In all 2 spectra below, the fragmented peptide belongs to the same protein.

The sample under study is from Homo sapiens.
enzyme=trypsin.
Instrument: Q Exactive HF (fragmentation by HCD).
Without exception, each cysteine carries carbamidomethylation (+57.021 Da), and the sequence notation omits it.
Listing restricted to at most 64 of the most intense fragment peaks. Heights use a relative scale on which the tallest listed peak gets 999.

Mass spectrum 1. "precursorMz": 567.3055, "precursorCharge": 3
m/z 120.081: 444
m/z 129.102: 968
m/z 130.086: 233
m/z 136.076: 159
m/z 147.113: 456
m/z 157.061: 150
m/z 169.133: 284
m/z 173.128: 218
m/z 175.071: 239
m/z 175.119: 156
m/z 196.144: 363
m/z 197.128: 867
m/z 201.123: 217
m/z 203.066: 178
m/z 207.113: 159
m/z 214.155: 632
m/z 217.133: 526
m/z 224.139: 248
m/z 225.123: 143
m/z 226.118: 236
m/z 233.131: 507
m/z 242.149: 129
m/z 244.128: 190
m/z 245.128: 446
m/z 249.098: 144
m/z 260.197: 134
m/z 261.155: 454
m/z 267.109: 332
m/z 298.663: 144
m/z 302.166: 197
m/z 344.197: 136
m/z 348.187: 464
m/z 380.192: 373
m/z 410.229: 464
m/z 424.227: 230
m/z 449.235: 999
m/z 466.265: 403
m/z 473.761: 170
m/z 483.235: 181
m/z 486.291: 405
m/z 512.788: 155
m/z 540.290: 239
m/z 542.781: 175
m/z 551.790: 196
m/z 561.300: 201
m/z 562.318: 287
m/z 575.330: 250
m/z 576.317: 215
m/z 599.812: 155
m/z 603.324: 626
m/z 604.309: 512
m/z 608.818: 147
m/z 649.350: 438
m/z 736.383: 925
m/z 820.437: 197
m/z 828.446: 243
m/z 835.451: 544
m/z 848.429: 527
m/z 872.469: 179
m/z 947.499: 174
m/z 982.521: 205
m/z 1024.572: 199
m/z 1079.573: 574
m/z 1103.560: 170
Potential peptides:
1. QLLEHPFVSSITSNK | 99%
Peak identities:
ion	m/z
imm F	120.081
y1-H2O	129.102
y1-NH3	130.086
y1	147.113
int. SS-H2O	157.061
int. SI-CO	173.128
int. SS	175.071
int. SI	201.123
a2	214.155
int. PF-CO	217.133
b2-H2O	224.139
y4²⁺	225.123
b2	242.149
y2-NH3	244.128
int. PF	245.128
int. EH-H2O	249.098
y2	261.155
int. EH	267.109
b5-H2O²⁺	302.166
int. PFV	344.197
y3	348.187
int. LEH	380.192
b7-H2O²⁺	424.227
y4	449.235
b4-H2O	466.265
b8-H2O²⁺	473.761
y10²⁺	540.290
precursor-H2O³⁺	561.300
y5	562.318
y11-H2O²⁺	599.812
b5-H2O	603.324
b5-NH3	604.309
y11²⁺	608.818
y6	649.350
y7	736.383
y8	835.451
b7-NH3	848.429
b8-NH3	947.499
y9	982.521
y10	1079.573

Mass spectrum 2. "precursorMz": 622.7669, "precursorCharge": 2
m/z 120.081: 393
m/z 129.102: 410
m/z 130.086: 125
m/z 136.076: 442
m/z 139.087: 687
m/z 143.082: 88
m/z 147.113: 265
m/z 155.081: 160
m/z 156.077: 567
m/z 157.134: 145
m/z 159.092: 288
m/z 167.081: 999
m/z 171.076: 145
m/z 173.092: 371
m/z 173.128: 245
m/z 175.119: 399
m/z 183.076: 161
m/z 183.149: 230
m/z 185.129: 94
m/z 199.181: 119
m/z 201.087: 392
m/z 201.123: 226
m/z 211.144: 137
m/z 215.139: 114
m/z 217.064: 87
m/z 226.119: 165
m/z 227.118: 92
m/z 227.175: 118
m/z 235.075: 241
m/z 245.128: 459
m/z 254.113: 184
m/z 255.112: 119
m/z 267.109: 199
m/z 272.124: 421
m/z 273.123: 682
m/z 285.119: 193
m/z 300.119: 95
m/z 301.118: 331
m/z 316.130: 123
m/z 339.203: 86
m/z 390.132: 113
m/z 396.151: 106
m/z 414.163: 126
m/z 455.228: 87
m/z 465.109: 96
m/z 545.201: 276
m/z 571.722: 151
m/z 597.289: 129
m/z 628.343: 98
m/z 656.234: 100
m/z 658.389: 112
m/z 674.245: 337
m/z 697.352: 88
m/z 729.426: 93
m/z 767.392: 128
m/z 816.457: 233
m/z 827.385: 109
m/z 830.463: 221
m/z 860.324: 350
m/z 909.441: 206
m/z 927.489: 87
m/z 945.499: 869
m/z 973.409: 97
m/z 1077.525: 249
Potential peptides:
1. EAALWEMEEH | 99%
Peak identities:
ion	m/z
y1	156.077
imm W	159.092
a2	173.092
b2-H2O	183.076
b2	201.087
b3-H2O	254.113
y2-H2O	267.109
b3	272.124
y2	285.119
int. EME	390.132
y3-H2O	396.151
y3	414.163
y4	545.201
y5-H2O	656.234
y5	674.245
y6	860.324
y7	973.409

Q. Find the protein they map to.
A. Serine/threonine-protein kinase 10 (STK10, O94804).

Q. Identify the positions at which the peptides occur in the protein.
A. QLLEHPFVSSITSNK (287-301), EAALWEMEEH (740-749).

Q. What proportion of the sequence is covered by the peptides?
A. Of 968 residues, they cover 25 (3%).